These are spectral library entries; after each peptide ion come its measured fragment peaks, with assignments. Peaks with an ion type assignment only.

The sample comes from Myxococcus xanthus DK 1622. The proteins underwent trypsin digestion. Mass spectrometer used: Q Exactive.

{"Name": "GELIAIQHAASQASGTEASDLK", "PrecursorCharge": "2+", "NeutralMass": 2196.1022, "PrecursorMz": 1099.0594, "mzs": [260.196,300.156,413.239,456.284,462.255,484.277,533.290,597.358,736.854,820.401,857.415,862.479,907.445,933.515,978.474,1004.549,1090.043,1090.558,1106.526,1193.563,1264.604,1290.673,1335.648,1472.680,1583.732,1600.763,1664.797,1713.821,1784.854,1937.911], "intensities": [1.00,0.99,0.41,0.18,0.17,0.85,0.40,0.44,0.13,0.20,0.15,0.20,0.45,0.63,0.40,0.53,0.41,0.37,0.14,0.49,0.70,0.19,0.81,0.84,0.40,0.49,0.33,0.16,0.60,0.38], "annotation": ["y2","b3","b4","a5","y4","b5","y5","b6","y15²⁺","y8","y17²⁺","b8","y9","b9","y10","b10","precursor-H2O²⁺","precursor-NH3²⁺","y11","y12","y13","b13","y14","y15","y16-NH3","y16","b17","y17","y18","b20"]}
Reliability: high, 99%

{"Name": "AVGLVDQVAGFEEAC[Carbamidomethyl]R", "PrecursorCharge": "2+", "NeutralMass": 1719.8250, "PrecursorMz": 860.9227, "mzs": [120.081,143.118,171.113,175.120,228.134,313.223,341.219,811.343,868.358,939.395,1038.465,1149.512,1166.535,1281.555,1380.614], "intensities": [0.14,0.31,0.41,0.14,0.88,0.47,0.52,0.13,0.51,1.00,0.32,0.12,0.35,0.79,0.58], "annotation": ["imm F","a2","b2","y1","b3","a4","b4","y6","y7","y8","y9","y10-NH3","y10","y11","y12"]}
Reliability: high, 99%

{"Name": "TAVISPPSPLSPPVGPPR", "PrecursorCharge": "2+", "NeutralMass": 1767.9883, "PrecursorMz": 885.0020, "mzs": [145.097,157.097,173.092,175.119,185.092,201.123,272.160,282.145,298.174,300.191,357.250,369.176,369.222,385.246,426.243,454.270,472.278,508.799,579.313,600.839,649.367,692.881,719.419,806.450,1016.588,1103.620,1200.672,1297.726,1384.757,1497.843], "intensities": [0.04,0.05,0.21,0.03,0.06,0.05,0.31,0.09,0.02,0.04,0.03,0.03,0.03,0.05,0.04,0.03,0.06,0.03,0.04,0.04,1.00,0.04,0.16,0.05,0.15,0.06,0.20,0.54,0.21,0.04], "annotation": ["a2","internal VG","b2","y1","internal SP","internal IS","b3","internal SPP","internal ISP","internal VIS","a4","internal SPPS","y3","b4","y4","b5-H2O","b5","y10²⁺","internal PPSPLS","y12²⁺","y13²⁺","y14²⁺","y7","y8","y10","y11","y12","y13","y14","b16"]}
Reliability: high, 99%

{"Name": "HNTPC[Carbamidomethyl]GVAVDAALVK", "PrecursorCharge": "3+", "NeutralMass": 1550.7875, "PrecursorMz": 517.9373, "mzs": [110.072,129.102,130.086,133.043,143.118,147.113,171.113,187.072,246.181,252.109,258.109,286.139,353.156,357.176,359.266,371.194,430.303,501.340,610.238,616.367,649.250,667.262,715.435,766.327,786.472], "intensities": [0.65,0.90,0.21,0.21,0.53,0.38,0.31,0.18,0.21,0.33,0.38,0.18,0.54,0.19,0.17,0.35,0.16,0.29,0.20,0.72,0.26,1.00,0.46,0.32,0.71], "annotation": ["imm H","y1-H2O","y1-NH3","imm C(cam)","internal VA-CO","y1","internal VA","internal DA","y2","b2","internal DAA","internal AVD","b3","internal AVDA","y3","internal DAAL","y4","y5","b5","y6","b6-H2O","b6","y7","b7","y8"]}
Reliability: high, 99%

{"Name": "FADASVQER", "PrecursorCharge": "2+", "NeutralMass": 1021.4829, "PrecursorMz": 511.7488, "mzs": [72.082,84.045,101.072,102.055,112.087,120.081,158.093,159.076,175.119,187.071,191.118,219.113,304.162,334.140,415.194,432.218,531.289,618.321,689.358,804.384,875.422], "intensities": [0.10,0.03,0.03,0.03,0.02,1.00,0.02,0.04,0.17,0.04,0.40,0.18,0.03,0.11,0.02,0.03,0.06,0.15,0.16,0.34,0.12], "annotation": ["imm V","imm E-H2O","imm Q","imm E","imm R-NH3","imm F","y1-NH3","internal AS","y1","internal AD","a2","b2","y2","b3","y3-NH3","y3","y4","y5","y6","y7","y8"]}
Reliability: high, 99%

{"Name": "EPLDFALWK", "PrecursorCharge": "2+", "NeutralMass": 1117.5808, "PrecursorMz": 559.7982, "mzs": [84.045,84.082,86.097,102.055,120.081,129.102,130.086,147.113,159.092,199.108,201.123,209.092,219.113,229.118,316.165,332.196,333.192,334.140,437.203,446.278,447.222,517.314,584.275,664.384,779.410,892.491], "intensities": [0.14,0.16,1.00,0.05,0.31,0.16,0.13,0.24,0.20,0.04,0.06,0.34,0.04,0.14,0.05,0.04,0.39,0.13,0.21,0.08,0.09,0.17,0.09,0.15,0.20,0.10], "annotation": ["imm E-H2O","imm K-NH3","imm L/I","a1","imm F","y1-H2O","y1-NH3","y1","imm W","a2","internal LD-CO","b2-H2O","internal FA","internal LD","y2-NH3","internal FAL","y2","internal DFA","b4-H2O","y3","internal LDFA","y4","b5-H2O","y5","y6","y7"]}
Reliability: high, 99%